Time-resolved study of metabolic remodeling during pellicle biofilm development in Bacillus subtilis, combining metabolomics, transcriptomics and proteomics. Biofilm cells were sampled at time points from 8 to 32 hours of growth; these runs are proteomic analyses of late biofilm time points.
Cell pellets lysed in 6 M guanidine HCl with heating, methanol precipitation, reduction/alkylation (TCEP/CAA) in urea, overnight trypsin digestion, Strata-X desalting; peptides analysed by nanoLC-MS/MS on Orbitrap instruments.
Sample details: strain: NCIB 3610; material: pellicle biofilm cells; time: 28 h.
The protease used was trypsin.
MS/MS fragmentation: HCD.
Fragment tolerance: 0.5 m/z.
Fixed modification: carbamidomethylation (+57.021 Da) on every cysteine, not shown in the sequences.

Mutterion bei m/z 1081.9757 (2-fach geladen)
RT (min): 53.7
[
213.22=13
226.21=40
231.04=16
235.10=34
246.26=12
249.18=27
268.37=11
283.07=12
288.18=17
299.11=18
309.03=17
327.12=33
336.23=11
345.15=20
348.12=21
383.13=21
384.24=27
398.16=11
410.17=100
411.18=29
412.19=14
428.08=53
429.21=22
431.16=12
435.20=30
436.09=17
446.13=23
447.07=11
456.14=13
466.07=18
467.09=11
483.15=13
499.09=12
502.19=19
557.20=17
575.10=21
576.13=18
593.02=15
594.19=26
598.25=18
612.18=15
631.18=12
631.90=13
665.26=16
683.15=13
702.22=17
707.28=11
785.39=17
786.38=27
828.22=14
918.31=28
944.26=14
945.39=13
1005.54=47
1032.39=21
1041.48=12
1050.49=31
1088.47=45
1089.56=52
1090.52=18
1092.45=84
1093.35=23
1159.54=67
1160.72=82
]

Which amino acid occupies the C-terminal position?
Arginine, i.e. R.

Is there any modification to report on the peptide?
Yes, the peptide is modified: oxidation on M5.

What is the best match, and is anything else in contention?
ETNTM(ox)PQWAGSCWYFLR (very high, 99%)

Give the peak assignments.
b(2) at 231.04, y(2) at 288.18, b(3)-H2O at 327.12, b(3) at 345.15, b(4)-H2O at 428.08, y(3) at 435.20, b(4) at 446.13, b(5)-H2O at 575.10, b(5) at 593.02, y(4) at 598.25, y(6) at 944.26, y(8) at 1088.47, y(9) at 1159.54

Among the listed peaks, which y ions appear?
y2, y3, y4, y6, y8 and y9.

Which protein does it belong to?
Leucine--tRNA ligase (leuS, P36430), residues 486 to 502.

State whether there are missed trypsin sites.
No missed sites.